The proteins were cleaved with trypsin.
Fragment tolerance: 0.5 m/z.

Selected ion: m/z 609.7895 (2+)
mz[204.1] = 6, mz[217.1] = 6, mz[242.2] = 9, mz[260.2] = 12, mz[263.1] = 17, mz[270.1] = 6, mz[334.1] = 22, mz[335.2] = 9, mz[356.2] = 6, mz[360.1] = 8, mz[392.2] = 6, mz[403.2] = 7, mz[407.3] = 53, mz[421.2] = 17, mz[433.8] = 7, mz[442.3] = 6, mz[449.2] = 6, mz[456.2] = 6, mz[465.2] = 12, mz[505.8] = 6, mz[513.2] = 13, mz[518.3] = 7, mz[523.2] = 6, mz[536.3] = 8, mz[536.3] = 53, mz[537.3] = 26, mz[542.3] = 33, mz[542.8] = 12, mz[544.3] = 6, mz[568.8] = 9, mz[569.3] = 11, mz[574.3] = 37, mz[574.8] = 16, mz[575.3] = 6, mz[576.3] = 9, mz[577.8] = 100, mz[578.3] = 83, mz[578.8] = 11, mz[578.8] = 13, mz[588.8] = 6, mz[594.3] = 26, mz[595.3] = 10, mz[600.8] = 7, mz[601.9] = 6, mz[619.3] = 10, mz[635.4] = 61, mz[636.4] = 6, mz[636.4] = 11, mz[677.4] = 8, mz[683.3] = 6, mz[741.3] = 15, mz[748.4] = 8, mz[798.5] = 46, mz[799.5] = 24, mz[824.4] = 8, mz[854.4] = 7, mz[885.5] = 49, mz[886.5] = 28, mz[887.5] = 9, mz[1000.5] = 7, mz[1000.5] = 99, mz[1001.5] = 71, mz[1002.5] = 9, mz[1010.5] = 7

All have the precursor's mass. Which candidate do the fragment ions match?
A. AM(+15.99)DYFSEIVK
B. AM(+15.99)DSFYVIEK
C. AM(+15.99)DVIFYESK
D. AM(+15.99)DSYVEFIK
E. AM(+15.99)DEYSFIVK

D: AM(+15.99)DSYVEFIK.

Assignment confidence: confident
Fragment assignments: {"y2+": 260.2, "y3+": 407.3, "y4+": 536.3, "y5+": 635.4, "y6+": 798.5, "y7+": 885.5, "y8+": 1000.5, "y9++": 574.3, "b3+": 334.1, "b4+": 421.2, "b6+": 683.3, "y2-H2O+": 242.2, "y4-H2O+": 518.3, "b4-H2O+": 403.2, "parent-H2O++": 600.8, "y4+ iso1": 537.3, "y5+ iso1": 636.4, "y6+ iso1": 799.5, "y7+ iso1": 886.5, "y8+ iso1": 1001.5}